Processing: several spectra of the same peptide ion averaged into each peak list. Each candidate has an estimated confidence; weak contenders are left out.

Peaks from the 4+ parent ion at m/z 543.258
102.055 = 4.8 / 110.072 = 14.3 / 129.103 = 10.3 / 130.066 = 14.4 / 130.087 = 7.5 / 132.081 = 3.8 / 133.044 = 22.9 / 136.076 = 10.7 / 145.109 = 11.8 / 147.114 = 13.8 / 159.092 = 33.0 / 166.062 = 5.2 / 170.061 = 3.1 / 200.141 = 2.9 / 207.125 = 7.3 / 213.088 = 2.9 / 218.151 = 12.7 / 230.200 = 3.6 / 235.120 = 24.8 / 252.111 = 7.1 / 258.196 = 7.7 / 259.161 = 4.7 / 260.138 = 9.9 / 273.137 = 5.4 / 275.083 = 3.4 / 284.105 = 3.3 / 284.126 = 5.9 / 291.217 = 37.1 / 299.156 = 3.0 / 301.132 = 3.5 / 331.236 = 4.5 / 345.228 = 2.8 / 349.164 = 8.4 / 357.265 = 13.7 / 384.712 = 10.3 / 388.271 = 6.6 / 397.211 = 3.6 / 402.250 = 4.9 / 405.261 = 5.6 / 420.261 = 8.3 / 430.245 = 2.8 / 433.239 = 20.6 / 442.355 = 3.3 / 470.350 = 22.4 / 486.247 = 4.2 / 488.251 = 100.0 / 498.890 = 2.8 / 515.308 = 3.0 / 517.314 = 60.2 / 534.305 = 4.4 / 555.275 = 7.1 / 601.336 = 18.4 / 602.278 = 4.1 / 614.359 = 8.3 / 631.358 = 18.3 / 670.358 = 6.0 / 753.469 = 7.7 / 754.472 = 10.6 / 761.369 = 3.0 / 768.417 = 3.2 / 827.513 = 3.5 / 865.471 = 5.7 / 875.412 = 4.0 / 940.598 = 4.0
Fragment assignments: imm. E at 102.055 | imm. H at 110.072 | imm. C(cam) at 133.044 | cleaved tag at 145.109 | imm. W at 159.092 | internal PH-CO at 207.125 | internal PH at 235.120 | internal HN at 252.111 | y3 2+ at 259.161 | b1 at 260.138 | internal NW-CO at 273.137 | internal C[+57.0215]N at 275.083 | y1 at 291.217 | internal NW at 301.132 | a2 at 345.228 | internal PHN at 349.164 | y5 2+ at 384.712 | y2-H2O at 402.250 | y2 at 420.261 | y6 2+ at 433.239 | b3 at 488.251 | y3 at 517.314 | y8 2+ at 555.275 | b4 at 601.336 | y4 at 631.358 | b5 at 761.369 | y5 at 768.417 | y6 at 865.471 | b6 at 875.412
Peptide candidates:
- [+144.1021]-DLDIC[+57.0215]NWDEPHNPEK[+144.1021] - almost certain
Molecular formula: C88[13C]6H140N24[15N]2O31S | Monoisotopic mass: 2169.0041 Da | Stretches of unproven order: L2-D3, D8-E9

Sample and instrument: Taxonomy: Plasmodium falciparum. Precursor fragmentation: HCD.